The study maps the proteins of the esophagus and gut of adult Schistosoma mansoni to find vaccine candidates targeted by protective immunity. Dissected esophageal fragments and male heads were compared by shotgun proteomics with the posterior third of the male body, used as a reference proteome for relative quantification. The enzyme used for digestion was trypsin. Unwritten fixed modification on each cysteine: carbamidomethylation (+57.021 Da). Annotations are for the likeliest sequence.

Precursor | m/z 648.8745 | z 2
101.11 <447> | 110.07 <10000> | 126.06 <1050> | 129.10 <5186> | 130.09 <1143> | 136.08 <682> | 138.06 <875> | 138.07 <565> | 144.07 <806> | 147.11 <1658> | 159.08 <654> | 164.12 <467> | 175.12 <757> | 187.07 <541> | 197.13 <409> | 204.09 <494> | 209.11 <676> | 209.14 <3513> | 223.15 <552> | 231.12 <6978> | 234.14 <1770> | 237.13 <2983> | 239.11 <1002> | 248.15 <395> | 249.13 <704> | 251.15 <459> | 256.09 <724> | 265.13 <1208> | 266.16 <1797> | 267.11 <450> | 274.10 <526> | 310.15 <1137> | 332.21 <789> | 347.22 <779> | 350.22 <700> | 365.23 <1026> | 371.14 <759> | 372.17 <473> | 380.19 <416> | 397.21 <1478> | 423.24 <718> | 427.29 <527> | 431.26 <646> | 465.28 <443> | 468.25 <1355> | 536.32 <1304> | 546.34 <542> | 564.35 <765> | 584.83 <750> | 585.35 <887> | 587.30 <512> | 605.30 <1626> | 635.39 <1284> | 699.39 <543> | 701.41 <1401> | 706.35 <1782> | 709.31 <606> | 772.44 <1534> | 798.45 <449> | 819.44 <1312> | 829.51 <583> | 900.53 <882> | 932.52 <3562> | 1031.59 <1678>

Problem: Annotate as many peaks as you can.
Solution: [(101.11, "a1"), (110.07, "immonium H"), (129.10, "y1-18"), (130.09, "y1-17"), (136.08, "immonium Y"), (147.11, "y1"), (209.14, "internal-HV-28"), (234.14, "y2"), (237.13, "internal-HV"), (239.11, "internal-TH"), (248.15, "b2-18"), (249.13, "b2-17"), (266.16, "b2"), (310.15, "internal-THA"), (347.22, "b3-18"), (350.22, "internal-HVI"), (365.23, "b3"), (372.17, "internal-HAY"), (397.21, "y3"), (423.24, "internal-ITHA"), (427.29, "internal-VIIT"), (465.28, "internal-IITH"), (468.25, "y4"), (584.83, "y10^2+"), (587.30, "y5-18"), (605.30, "y5"), (706.35, "y6"), (819.44, "y7"), (829.51, "b7"), (900.53, "b8"), (932.52, "y8"), (1031.59, "y9")]

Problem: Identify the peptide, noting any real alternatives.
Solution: KHVIITHAYSK
Reliability: 99%

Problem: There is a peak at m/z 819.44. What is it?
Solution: mz=819.44; ion=y7; description=the last 7 residues (ITHAYSK), charge 1+

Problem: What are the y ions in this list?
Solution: y1, y2, y3, y4, y5, y6, y7, y8, y9 and y10.

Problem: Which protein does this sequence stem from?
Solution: Rab GTPase domain-containing protein (A0A3Q0KDD7), residues 378 to 388.